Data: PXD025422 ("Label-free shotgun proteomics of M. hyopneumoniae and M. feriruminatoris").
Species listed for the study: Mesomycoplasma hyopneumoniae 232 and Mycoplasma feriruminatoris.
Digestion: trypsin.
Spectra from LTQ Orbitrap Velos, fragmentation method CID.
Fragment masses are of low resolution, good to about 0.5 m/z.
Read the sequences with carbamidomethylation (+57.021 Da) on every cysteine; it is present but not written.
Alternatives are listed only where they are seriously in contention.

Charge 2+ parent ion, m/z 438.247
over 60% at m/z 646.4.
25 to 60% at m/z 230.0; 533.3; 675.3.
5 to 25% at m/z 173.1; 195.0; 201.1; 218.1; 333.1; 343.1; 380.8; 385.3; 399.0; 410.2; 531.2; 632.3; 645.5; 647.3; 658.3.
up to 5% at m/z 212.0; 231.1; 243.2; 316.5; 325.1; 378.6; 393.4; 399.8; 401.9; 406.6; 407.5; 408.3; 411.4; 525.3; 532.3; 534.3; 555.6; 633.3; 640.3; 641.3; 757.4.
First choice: TQITVN(+0.98)AK (confident, 98%)
Mods: deamidation on N6 | Monoisotopic mass: 874.4760 Da | Cleavages seen: 4 of 7 | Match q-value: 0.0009 | Protein match: Viral histone-like protein (mhp077, Q601X4) | Position in protein: 73-80 | Taxon: Mesomycoplasma hyopneumoniae | Order not fixed by the main ion series: T1-Q2, T4-V5, A7-K8
Marked peaks: y6 646.4 | b2 230.0 | y5 533.3 | y2 218.1 | b3 343.1 | y6 13C 647.3 | y3 333.1 | b6 658.3 | y2-NH3 201.1 | b2-H2O 212.0 | y7-NH3 757.4 | y5 13C 534.3 | b3-H2O 325.1 | b6-H2O 640.3 | b5-H2O 525.3